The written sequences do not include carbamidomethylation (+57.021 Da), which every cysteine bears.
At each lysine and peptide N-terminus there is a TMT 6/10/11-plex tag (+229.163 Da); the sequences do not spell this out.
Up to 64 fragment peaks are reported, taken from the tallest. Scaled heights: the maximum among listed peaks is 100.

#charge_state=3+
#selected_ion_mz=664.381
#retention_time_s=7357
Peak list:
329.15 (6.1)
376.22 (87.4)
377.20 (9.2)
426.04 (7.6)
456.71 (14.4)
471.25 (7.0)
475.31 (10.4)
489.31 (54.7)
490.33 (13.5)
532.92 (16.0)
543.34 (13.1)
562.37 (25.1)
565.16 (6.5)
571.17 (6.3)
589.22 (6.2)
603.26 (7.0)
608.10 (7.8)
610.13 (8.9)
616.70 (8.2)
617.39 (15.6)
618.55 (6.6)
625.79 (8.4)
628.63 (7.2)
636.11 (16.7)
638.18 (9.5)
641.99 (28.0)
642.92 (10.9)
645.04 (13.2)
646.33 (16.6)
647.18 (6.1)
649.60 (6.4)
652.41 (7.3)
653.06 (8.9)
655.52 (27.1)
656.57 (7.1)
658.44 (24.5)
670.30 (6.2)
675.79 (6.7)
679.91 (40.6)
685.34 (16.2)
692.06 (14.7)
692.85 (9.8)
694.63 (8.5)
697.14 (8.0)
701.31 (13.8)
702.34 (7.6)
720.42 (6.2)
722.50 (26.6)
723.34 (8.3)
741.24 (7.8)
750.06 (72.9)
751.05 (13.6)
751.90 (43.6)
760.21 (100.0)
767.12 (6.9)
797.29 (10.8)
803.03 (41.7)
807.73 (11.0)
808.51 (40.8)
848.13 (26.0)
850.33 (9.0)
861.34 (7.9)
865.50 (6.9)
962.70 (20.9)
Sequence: VLTPPM(+15.99)GTVM(+15.99)DVLK 0.90
Mods: oxidation on M6 and oxidation on M10 | Chemical formula: C83[13C]8H157N17[15N]2O25S2 | Calculated monoisotopic mass: 1990.1249 Da | Organism: Homo sapiens | Measured neutral mass: 1990.121 Da
Ions assigned:
329.15	b1
376.22	y1
377.20	y1 13C
475.31	y6 2+
489.31	y2
490.33	y2 13C
543.34	b3
562.37	b9-H2O 2+
645.04	b10 2+
658.44	prec-H2O 3+
751.90	b12 2+
808.51	b13 2+
850.33	y5

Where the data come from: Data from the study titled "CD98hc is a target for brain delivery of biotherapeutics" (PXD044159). The sample originates from Homo sapiens. The proteins underwent trypsin digestion. Tandem mass spectra were obtained on Orbitrap Fusion by means of CID fragmentation. The fragment scans are low resolution (about ±0.5 m/z).